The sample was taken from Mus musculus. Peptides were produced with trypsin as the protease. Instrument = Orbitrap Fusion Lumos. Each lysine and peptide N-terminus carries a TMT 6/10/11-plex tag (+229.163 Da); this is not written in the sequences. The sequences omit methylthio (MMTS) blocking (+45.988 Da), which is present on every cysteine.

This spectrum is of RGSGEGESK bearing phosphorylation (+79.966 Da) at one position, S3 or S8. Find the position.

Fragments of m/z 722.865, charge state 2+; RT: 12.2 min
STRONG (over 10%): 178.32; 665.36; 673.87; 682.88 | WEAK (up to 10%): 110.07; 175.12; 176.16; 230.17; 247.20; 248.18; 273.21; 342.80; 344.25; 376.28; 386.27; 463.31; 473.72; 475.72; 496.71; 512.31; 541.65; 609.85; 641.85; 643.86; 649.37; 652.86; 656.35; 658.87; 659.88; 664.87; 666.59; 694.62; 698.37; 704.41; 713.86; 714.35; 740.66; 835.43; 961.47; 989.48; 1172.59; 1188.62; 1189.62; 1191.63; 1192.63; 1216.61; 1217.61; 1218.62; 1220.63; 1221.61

The peptide is RGS(ph)GEGESK; the site is S3. The modification must be on S3, not on S8, to fit y2 at 463.31, y4 at 649.37 and y6 at 835.43.

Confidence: 99%
Ion assignments: [(230.17, "intact tag"), (376.28, "y1"), (386.27, "b1"), (463.31, "y2"), (512.31, "b3-H3PO4"), (649.37, "y4"), (673.87, "precursor-H3PO4++"), (698.37, "b5-H3PO4"), (713.86, "precursor-H2O++"), (714.35, "precursor-NH3++"), (835.43, "y6"), (961.47, "y8-H3PO4")]